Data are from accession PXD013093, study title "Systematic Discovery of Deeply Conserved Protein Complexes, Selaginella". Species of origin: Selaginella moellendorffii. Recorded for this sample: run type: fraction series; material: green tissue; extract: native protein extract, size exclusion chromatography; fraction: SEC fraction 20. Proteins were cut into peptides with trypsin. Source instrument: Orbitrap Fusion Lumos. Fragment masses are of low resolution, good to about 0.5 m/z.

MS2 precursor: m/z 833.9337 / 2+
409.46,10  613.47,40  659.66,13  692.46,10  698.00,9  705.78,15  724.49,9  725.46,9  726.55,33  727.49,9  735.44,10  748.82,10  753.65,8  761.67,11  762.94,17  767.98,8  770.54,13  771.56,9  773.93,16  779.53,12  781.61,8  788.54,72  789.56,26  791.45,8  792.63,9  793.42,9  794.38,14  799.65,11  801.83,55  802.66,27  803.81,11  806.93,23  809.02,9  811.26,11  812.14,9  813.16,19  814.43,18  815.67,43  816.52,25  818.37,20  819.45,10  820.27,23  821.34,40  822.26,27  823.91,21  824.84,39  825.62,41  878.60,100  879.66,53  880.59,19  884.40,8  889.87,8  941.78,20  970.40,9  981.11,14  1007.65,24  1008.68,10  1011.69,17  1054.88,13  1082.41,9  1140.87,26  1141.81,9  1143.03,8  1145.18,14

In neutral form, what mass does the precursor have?
1665.853 Da = 2 × (m/z − 1.00728).

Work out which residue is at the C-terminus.
Arginine, R.

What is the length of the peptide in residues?
The peptide has 16 residues.

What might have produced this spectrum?
AADLGVESVVIGM[Oxidation]PHR (prob. 0.90); AADLGVDSIVIGM[Oxidation]PHR (prob. 0.05)

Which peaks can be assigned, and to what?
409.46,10 [y_3]  613.47,40 [y_5]  659.66,13 [unknown]  692.46,10 [unknown]  698.00,9 [unknown]  705.78,15 [y_13^2]  724.49,9 [unknown]  725.46,9 [unknown]  726.55,33 [y_6]  727.49,9 [y_6 iso1]  735.44,10 [unknown]  748.82,10 [unknown]  753.65,8 [unknown]  761.67,11 [unknown]  762.94,17 [unknown]  767.98,8 [unknown]  770.54,13 [unknown]  771.56,9 [unknown]  773.93,16 [unknown]  779.53,12 [unknown]  781.61,8 [unknown]  788.54,72 [unknown]  789.56,26 [unknown]  791.45,8 [unknown]  792.63,9 [unknown]  793.42,9 [unknown]  794.38,14 [unknown]  799.65,11 [unknown]  801.83,55 [unknown]  802.66,27 [unknown]  803.81,11 [unknown]  806.93,23 [unknown]  809.02,9 [unknown]  811.26,11 [unknown]  812.14,9 [unknown]  813.16,19 [unknown]  814.43,18 [unknown]  815.67,43 [unknown]  816.52,25 [unknown]  818.37,20 [unknown]  819.45,10 [unknown]  820.27,23 [unknown]  821.34,40 [unknown]  822.26,27 [unknown]  823.91,21 [unknown]  824.84,39 [precursor-18^2]  825.62,41 [unknown]  878.60,100 [unknown]  879.66,53 [unknown]  880.59,19 [unknown]  884.40,8 [unknown]  889.87,8 [unknown]  941.78,20 [unknown]  970.40,9 [unknown]  981.11,14 [unknown]  1007.65,24 [unknown]  1008.68,10 [unknown]  1011.69,17 [y_9]  1054.88,13 [unknown]  1082.41,9 [unknown]  1140.87,26 [y_10]  1141.81,9 [y_10 iso1]  1143.03,8 [unknown]  1145.18,14 [unknown]

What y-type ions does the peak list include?
y3, y5, y6, y9, y10 and y13.

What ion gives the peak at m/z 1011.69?
The peak at m/z 1011.69 is the ion y_9, which here means the last 9 residues (SVVIGMPHR), charge 1+.